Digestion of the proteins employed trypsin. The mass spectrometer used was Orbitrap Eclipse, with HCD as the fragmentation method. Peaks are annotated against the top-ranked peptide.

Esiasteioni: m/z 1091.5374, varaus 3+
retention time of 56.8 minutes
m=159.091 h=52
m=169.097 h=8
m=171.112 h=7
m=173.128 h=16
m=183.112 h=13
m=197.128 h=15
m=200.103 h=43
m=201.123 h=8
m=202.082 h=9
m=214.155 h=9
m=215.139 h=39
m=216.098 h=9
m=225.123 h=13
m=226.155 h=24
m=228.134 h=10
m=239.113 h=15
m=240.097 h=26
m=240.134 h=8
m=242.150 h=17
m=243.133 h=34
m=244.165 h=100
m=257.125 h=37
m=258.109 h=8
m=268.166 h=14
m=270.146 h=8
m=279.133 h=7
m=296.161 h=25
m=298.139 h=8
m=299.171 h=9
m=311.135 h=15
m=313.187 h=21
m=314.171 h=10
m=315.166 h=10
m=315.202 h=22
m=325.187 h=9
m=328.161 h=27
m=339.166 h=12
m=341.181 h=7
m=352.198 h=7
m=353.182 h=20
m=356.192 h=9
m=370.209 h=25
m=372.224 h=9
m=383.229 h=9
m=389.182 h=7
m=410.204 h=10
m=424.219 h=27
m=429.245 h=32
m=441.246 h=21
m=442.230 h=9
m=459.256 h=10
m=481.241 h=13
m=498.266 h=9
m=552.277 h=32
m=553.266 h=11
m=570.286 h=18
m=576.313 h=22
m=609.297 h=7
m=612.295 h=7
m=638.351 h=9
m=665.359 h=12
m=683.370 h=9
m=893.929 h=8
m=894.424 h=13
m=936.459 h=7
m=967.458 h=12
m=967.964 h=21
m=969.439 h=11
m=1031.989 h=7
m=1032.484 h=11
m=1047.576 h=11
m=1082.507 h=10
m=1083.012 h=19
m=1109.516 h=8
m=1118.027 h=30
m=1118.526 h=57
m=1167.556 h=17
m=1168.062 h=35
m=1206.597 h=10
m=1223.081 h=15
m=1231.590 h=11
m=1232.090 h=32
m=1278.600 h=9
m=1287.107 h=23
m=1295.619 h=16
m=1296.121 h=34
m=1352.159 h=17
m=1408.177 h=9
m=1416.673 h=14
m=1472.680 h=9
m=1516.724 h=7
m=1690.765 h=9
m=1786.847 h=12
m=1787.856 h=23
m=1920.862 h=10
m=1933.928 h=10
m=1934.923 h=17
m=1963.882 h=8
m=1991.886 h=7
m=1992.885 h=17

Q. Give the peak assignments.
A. [(244.165, "y2"), (315.202, "y3"), (372.224, "y4"), (429.245, "y5"), (576.313, "y6"), (936.459, "y9"), (1206.597, "y11"), (1786.847, "y17"), (893.929, "y17^2+"), (1933.928, "y18"), (967.458, "y18^2+"), (1031.989, "y19^2+"), (1082.507, "y20^2+"), (1118.027, "y21^2+"), (1167.556, "y22^2+"), (1231.590, "y23^2+"), (1295.619, "y24^2+"), (1352.159, "y25^2+"), (243.133, "b2"), (314.171, "b3"), (442.230, "b4"), (570.286, "b5"), (683.370, "b6"), (226.155, "y2-H2O"), (1032.484, "y10-H2O"), (1109.516, "y21-NH3^2+"), (1223.081, "y23-NH3^2+"), (1287.107, "y24-NH3^2+"), (225.123, "b2-H2O"), (296.161, "b3-H2O"), (424.219, "b4-H2O"), (552.277, "b5-H2O"), (553.266, "b5-NH3"), (665.359, "b6-H2O"), (1787.856, "b17-NH3"), (215.139, "a2"), (169.097, "AP internal"), (171.112, "VA internal"), (200.103, "AQ internal"), (214.155, "QI-CO internal"), (216.098, "NT internal"), (228.134, "QV internal"), (242.150, "QI internal"), (257.125, "QQ internal"), (299.171, "QVA internal"), (313.187, "LAQ internal"), (328.161, "AQQ internal"), (356.192, "QQV internal"), (370.209, "QQI internal"), (441.246, "LAQQ internal"), (498.266, "QQIQ internal"), (894.424, "y17^2+ isotope"), (967.964, "y18^2+ isotope"), (1083.012, "y20^2+ isotope"), (1118.526, "y21^2+ isotope"), (1168.062, "y22^2+ isotope"), (1232.090, "y23^2+ isotope"), (1296.121, "y24^2+ isotope"), (1934.923, "y18 isotope")]

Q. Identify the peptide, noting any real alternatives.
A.
1. ELAQQIQQVATEFGSSSYVRNTC(+57.02)VFGGAPK, probability 99%

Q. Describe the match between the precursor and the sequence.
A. The m/z calculates to 1091.5383, so the error is -0.9 ppm.

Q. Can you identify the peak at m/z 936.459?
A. m/z 936.459 is assigned as y9, that is, the last 9 residues (TCVFGGAPK), charge 1+.

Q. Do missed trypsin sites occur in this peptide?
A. The missed-cleavage count is 1, with no cut after R20.

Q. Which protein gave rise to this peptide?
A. ATP-dependent RNA helicase p62 (Rm62, P19109), residues 365 to 394 (not unique: other genes encoding it, 1).